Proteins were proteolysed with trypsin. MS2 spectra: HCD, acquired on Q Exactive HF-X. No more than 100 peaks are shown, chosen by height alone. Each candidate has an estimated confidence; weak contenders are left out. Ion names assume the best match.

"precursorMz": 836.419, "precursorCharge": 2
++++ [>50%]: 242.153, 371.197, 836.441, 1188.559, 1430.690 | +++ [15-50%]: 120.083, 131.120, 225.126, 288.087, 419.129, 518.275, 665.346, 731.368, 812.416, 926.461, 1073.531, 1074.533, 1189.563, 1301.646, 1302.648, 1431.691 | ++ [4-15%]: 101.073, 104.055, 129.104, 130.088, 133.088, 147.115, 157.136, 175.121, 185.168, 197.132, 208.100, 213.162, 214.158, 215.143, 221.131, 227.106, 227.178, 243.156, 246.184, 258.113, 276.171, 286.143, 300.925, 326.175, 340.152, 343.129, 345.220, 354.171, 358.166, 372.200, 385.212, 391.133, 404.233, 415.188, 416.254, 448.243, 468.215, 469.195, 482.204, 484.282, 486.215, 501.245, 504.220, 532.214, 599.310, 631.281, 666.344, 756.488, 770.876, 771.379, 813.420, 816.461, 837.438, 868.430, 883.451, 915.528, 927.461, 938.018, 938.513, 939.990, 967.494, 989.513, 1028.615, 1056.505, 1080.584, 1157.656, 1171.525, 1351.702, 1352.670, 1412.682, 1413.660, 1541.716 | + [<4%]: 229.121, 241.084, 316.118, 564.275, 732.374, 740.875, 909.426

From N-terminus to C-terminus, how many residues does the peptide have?
13 residues long.

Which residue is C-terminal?
R, that is, arginine.

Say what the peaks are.
175.12: y1 +R
276.17: y2 +T
404.23: y3 +Q
518.28: y4 +N
665.35: y5 +F
812.42: y6 +F
926.46: y7 +N
1073.53: y8 +F
1188.56: y9 +D
1301.65: y10 +L
1430.69: y11 +E
242.15: b2 +LQ
371.20: b3 +E
484.28: b4 +L
599.31: b5 +D
501.25: y4-NH3
909.43: y7-NH3
1056.51: y8-NH3
1171.53: y9-NH3
1412.68: y11-H2O
1413.66: y11-NH3
1541.72: y12-NH3
770.88: y12-H2O^2
225.13: b2-NH3
354.17: b3-NH3
214.16: a2
229.12: int LD
258.11: int QE
340.15: int ELD-H2O
358.17: int ELD
101.07: Q immonium
120.08: F immonium
243.16: b2+i
372.20: b3+i
666.34: y5+i
771.38: y12-H2O^2+i
813.42: y6+i
927.46: y7+i
1074.53: y8+i
1189.56: y9+i
1302.65: y10+i
1431.69: y11+i

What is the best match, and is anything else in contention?
LQELDFNFFNQTR
Assignment confidence: 99%
Other contenders: none in contention
Another precursor seems to contribute: DGDMIVIDGLEGDVLVHPADSDVK (3+, m/z 837.09): y1 147.12, y2 246.18, b3 288.09, b4 419.13, y4 448.24, b5 532.21, b6 631.28, y7 731.37, y8 868.43, y9 967.49, y10 1080.58, y13 1351.70